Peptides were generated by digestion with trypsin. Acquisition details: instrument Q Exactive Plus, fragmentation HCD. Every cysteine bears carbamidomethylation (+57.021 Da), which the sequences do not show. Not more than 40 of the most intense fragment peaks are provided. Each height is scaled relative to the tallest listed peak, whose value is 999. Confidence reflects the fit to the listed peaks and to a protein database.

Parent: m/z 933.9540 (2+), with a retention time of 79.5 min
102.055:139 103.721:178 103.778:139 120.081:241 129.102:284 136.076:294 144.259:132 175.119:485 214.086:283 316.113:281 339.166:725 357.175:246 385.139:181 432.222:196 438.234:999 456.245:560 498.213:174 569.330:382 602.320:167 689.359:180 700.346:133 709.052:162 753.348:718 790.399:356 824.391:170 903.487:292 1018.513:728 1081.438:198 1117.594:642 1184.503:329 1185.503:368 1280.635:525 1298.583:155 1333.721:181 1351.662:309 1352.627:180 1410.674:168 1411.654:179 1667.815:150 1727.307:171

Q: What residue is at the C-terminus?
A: Arginine, R.

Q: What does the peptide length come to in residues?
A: The peptide is 17 residues long.

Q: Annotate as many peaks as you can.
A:
102.06 immonium E
136.08 immonium Y
175.12 y1+
316.11 int. DEA
339.17 int. VQE-H2O
357.18 int. VQE
432.22 y3+
498.21 b5-H2O+
602.32 y5+
689.36 y6+
790.40 y7+
903.49 y8+
1018.51 y9+
1117.59 y10+
1280.64 y11+
1351.66 y12+

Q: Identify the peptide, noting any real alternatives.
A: ASIDEAYVDLTSAVQER
ID confidence: confident, 99%

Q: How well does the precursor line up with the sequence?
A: The m/z should be 933.9576 in theory, so the error is -3.9 ppm.

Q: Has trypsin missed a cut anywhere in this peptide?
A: None were missed.

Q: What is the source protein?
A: DNA polymerase eta (POLH, Q9Y253), residues 112 to 128.